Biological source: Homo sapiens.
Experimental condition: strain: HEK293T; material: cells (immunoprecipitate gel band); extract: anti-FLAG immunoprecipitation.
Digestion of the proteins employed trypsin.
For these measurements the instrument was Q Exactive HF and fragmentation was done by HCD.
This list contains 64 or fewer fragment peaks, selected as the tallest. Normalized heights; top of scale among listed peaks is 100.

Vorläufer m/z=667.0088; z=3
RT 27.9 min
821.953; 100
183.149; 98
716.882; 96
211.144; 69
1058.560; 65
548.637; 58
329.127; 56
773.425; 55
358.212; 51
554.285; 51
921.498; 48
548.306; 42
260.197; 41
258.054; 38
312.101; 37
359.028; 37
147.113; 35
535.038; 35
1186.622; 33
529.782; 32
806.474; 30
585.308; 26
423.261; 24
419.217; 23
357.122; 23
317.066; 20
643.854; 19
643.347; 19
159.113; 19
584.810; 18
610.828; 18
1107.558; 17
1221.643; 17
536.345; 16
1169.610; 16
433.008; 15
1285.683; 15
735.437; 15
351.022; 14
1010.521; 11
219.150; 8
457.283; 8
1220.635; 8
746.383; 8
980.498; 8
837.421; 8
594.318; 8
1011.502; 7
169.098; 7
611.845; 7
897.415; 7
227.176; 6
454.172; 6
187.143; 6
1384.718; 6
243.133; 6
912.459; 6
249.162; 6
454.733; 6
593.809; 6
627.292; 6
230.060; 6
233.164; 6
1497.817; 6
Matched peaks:
147.113: y(1)
183.149: PL-CO internal
211.144: PL internal
230.060: a(2)
258.054: b(2)
260.197: y(2)
329.127: a(3)
357.122: b(3)
358.212: PLF internal
423.261: y(3)
454.172: b(4)
457.283: VPLF internal
529.782: y(9) 2+
536.345: y(4)
548.306: y(14) 3+
548.637: y(14) 3+ iso1
584.810: y(10)-H2O 2+
585.308: y(10)-NH3 2+
593.809: y(10) 2+
643.347: y(11) 2+
643.854: y(11) 2+ iso1
716.882: y(12) 2+
735.437: y(6)
773.425: y(13) 2+
806.474: y(7)
821.953: y(14) 2+
921.498: y(8)
1058.560: y(9)
1169.610: y(10)-NH3
1186.622: y(10)
1285.683: y(11)
Match: C(+57.02)N(-17.03)VPLFVQHDAAQLYLK
Chance of being right: 75%
Alternatives: none